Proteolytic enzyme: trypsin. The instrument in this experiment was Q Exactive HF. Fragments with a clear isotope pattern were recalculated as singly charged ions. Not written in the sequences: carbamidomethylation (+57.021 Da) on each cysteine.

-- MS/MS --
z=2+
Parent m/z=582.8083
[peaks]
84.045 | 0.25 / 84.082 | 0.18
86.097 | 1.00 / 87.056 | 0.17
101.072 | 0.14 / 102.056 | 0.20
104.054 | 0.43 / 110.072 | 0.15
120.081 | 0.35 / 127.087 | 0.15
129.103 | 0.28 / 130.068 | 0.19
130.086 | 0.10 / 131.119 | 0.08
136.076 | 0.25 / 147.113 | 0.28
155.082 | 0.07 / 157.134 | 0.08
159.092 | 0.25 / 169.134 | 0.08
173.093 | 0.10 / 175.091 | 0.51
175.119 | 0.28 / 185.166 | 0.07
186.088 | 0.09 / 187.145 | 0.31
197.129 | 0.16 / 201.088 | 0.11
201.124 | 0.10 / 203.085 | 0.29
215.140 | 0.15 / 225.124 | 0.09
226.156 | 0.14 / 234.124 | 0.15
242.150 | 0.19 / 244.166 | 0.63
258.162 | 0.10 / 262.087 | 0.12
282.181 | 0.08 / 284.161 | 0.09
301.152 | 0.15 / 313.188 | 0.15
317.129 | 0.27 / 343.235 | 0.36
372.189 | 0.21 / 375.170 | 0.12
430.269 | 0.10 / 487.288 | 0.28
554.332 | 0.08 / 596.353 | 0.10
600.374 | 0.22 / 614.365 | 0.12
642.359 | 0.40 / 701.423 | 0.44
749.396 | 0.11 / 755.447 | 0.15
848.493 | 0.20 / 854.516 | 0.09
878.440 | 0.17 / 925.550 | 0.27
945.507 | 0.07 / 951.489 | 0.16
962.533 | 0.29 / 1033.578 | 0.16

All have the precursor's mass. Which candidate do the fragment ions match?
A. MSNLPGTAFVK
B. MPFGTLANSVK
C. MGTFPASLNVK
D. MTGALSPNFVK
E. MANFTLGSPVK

E - MANFTLGSPVK. Looking at matched b and y ions, we get 2 for A, 2 for B, 2 for C, 2 for D and 11 for E.

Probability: 99%
Fragment matches: 147.11 is y1 +K; 343.24 is y3 +PV; 430.27 is y4 +S; 487.29 is y5 +G; 600.37 is y6 +L; 701.42 is y7 +T; 848.49 is y8 +F; 962.53 is y9 +N; 1033.58 is y10 +A; 203.09 is b2 +MA; 317.13 is b3 +N; 129.10 is y1-H2O; 130.09 is y1-NH3; 945.51 is y9-NH3; 175.09 is a2; 169.13 is int PV-CO; 186.09 is int AN; 187.15 is int TL-CO; 197.13 is int PV; 215.14 is int TL; 284.16 is int SPV; 84.08 is imm(K-NH3); 86.10 is imm(L/I); 87.06 is imm(N); 104.05 is imm(M); 120.08 is imm(F)